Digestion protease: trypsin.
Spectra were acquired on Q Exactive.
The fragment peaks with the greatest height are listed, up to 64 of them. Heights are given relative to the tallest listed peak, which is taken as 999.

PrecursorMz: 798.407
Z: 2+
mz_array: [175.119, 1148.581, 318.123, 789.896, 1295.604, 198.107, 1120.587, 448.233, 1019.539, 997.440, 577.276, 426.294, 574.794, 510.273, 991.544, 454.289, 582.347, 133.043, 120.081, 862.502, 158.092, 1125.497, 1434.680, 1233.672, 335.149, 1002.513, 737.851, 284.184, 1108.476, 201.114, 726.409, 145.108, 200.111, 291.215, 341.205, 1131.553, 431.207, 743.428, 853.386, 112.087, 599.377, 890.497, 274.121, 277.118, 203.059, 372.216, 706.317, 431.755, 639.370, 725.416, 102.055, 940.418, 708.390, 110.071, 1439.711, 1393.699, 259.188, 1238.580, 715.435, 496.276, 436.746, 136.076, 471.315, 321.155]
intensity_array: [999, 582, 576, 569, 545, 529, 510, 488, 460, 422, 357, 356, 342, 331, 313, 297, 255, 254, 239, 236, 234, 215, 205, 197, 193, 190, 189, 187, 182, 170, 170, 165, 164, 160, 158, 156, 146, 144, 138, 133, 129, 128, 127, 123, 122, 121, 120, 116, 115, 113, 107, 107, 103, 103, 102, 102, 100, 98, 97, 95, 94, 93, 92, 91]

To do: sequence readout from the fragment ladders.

A neutral mass of 1594.799 Da follows from the precursor at m/z 798.407 with charge 2+.

y ladder as read from the C-terminus, with water plus a proton (19.018) as the base:
y1 175.119: +156.101 = R
y2 335.149: +160.030 = C(+57.02)
y3 448.233: +113.084 = L/I
y4 577.276: +129.043 = E
y5 706.317: +129.041 = E
y6 853.386: +147.069 = F
y7 940.418: +87.032 = S
y8 997.440: +57.022 = G
y9 1125.497: +128.057 = Q
y10 1238.580: +113.083 = L/I
y11 1295.604: +57.024 = G
Difference between MH+ and the last y ion: 300.20 = R with the terminal +144.10

Stepping through the b ions from the N-terminus, beginning from a proton (1.007):
b? 471.315: +470.308 = a gap (residues unknown)
b? 599.377: +128.062 = Q
b? 743.428: +144.051 = a mass that would fit G + S
b? 890.497: +147.069 = F
b? 1019.539: +129.042 = E
b? 1148.581: +129.042 = E
From the final b ion to the full peptide (MH+, water subtracted): 429.22 = a gap (residues unknown)

[iTRAQ4plex]-RGLQGSFEELC[Carbamidomethyl]R matches; calculated mass 1594.801 Da. The masses do not tell L from I, so that choice is not read from the ladders.

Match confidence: 0.99
Peaks accounted for:
* 175.12 = y1
* 1148.58 = b9
* 318.12 = y2-NH3
* 789.90 = precursor-NH3 2+
* 1295.60 = y11
* 1120.59 = a9
* 448.23 = y3
* 1019.54 = b8
* 997.44 = y8
* 577.28 = y4
* 574.79 = b9 2+
* 510.27 = b8 2+
* 991.54 = a8
* 454.29 = b3-NH3
* 582.35 = b4-NH3
* 133.04 = immonium C(cam)
* 120.08 = immonium F
* 862.50 = a7
* 158.09 = y1-NH3
* 1125.50 = y9
* 335.15 = y2
* 1002.51 = b8-NH3
* 1108.48 = y9-NH3
* 145.11 = whole tag
* 341.21 = b2-NH3
* 1131.55 = b9-NH3
* 431.21 = y3-NH3
* 743.43 = b6
* 853.39 = y6
* 112.09 = immonium R-NH3
* 599.38 = b4
* 890.50 = b7
* 274.12 = int. LC[Carbamidomethyl]
* 277.12 = int. FE
* 372.22 = b6 2+
* 706.32 = y5
* 639.37 = b5-NH3
* 725.42 = b6-H2O
* 102.06 = immonium E
* 940.42 = y7
* 1238.58 = y10
* 715.44 = a6
* 436.75 = b7-H2O 2+
* 471.32 = b3